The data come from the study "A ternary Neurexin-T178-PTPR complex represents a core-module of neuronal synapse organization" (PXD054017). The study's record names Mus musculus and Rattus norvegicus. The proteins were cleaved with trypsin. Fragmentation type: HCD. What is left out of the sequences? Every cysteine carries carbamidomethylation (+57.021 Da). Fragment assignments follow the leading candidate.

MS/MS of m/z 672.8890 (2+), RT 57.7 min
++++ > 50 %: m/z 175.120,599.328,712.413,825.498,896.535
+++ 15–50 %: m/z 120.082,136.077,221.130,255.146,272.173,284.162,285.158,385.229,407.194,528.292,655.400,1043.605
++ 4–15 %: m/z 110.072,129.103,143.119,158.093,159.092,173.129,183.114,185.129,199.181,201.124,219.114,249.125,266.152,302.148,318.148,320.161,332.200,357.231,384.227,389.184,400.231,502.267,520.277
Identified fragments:
  175.120 y1
  272.173 y2
  400.231 y3
  528.292 y4
  599.328 y5
  712.413 y6
  825.498 y7
  896.535 y8
  1043.605 y9
  201.124 b2
  520.277 b5
  158.093 y1-NH3
  255.146 y2-NH3
  183.114 b2-H2O
  284.162 b3-H2O
  502.267 b5-H2O
  173.129 a2
  185.129 internal-AI
  219.114 internal-FA
  221.130 internal-TF-CO
  249.125 internal-TF
  320.161 internal-TFA
  332.200 internal-FAI
  407.194 internal-STFA
  120.082 imm. F
Proposed peptides: {"LSTFAILAQQPR": "high"}
Modifications: none
Calculated monoisotopic mass: 1343.7561 Da
Precursor error: +5.4 ppm
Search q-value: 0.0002
Residues whose order the peaks leave open: L1-S2